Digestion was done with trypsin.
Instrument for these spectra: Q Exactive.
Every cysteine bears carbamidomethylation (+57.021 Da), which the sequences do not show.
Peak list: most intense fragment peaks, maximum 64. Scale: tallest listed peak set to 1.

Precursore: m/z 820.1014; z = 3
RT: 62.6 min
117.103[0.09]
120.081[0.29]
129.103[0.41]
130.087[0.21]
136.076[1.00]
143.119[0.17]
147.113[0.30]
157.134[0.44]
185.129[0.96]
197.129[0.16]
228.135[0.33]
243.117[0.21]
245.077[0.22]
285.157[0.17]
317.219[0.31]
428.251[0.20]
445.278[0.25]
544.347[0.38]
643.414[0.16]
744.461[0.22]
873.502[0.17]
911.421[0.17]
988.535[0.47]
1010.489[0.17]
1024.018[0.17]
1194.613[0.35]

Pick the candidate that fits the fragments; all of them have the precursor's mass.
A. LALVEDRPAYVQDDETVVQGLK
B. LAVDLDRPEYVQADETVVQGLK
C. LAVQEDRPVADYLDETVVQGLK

Select C (LAVQEDRPVADYLDETVVQGLK).

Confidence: 99%
Assigned peaks: Y immonium (136.076); b2 (185.129); y9 (988.535); a2 (157.134); y1-H2O (129.103); y5 (544.347); b11 (1194.613); internal VQ (228.135); y3 (317.219); y1 (147.113); y4 (445.278); internal ED (245.077); y7 (744.461); y1-NH3 (130.087); y4-NH3 (428.251); y8 (873.502); internal VQG (285.157); y18++ (1024.018); internal PV (197.129); y6 (643.414)